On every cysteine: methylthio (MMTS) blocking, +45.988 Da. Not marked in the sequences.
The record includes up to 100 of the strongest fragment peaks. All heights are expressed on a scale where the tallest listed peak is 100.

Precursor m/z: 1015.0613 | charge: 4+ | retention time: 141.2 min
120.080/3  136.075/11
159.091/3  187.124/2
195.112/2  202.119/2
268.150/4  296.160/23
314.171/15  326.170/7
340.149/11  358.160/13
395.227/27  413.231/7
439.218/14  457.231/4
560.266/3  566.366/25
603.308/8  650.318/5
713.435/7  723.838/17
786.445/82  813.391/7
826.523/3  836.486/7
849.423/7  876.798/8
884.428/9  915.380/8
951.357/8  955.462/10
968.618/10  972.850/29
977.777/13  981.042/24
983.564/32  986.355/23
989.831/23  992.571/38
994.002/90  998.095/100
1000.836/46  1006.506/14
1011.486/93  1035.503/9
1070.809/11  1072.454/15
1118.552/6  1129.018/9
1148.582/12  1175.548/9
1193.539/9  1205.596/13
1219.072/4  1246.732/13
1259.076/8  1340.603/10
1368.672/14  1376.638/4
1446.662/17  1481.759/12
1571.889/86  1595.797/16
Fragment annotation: nothing assigned
Interpretation: no confident match
Neutral mass: 4056.216 Da

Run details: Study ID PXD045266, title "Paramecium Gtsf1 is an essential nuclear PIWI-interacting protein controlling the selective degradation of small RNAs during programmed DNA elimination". Organism of origin: Paramecium triaurelia. Sample conditions: strain: 51; material: whole cells; time: about 1.5 h before onset of autogamy; extract: anti-FLAG immunoprecipitation. The peptides come from proteins digested with trypsin. For these measurements the instrument was LTQ Orbitrap Elite.